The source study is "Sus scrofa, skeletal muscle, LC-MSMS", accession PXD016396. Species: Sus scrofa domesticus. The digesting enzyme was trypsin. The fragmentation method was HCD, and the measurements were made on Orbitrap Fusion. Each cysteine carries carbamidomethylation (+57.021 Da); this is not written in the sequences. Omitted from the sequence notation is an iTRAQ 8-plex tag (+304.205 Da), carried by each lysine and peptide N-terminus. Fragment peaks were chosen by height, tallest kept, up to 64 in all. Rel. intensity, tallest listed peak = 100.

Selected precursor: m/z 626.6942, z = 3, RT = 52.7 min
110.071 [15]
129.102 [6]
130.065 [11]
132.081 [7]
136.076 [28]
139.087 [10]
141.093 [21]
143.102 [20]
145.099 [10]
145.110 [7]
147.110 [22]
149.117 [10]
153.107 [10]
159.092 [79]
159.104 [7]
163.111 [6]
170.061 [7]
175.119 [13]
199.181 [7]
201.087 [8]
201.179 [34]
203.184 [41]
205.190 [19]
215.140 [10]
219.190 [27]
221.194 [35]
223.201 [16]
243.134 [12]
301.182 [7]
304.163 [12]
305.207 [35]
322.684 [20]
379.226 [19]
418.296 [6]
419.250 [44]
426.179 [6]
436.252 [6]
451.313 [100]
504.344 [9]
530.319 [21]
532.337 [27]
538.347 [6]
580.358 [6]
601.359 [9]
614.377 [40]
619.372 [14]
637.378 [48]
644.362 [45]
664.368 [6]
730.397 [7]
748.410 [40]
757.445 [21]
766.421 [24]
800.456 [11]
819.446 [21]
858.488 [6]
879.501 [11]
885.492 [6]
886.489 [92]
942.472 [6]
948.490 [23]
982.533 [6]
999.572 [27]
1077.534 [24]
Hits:
* PQNLEILEGEK [0.99]
PTMs: only the fixed ones | Molecular formula: C69[13C]14H140N20[15N]2O26 | Bond coverage: 9 of 10 | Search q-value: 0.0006 | Precursor neutral mass: 1877.061 Da
Peak labels: y1 (451.313), b2 (530.319), y2 (580.358), y3-H2O (619.372), y3 (637.378), b3 (644.362), y10-NH3 2+ (730.397), y4-H2O (748.410), b4 (757.445), y4 (766.421), a5 (858.488), y5 (879.501), b5 (886.489), b6-NH3 (982.533), b6 (999.572)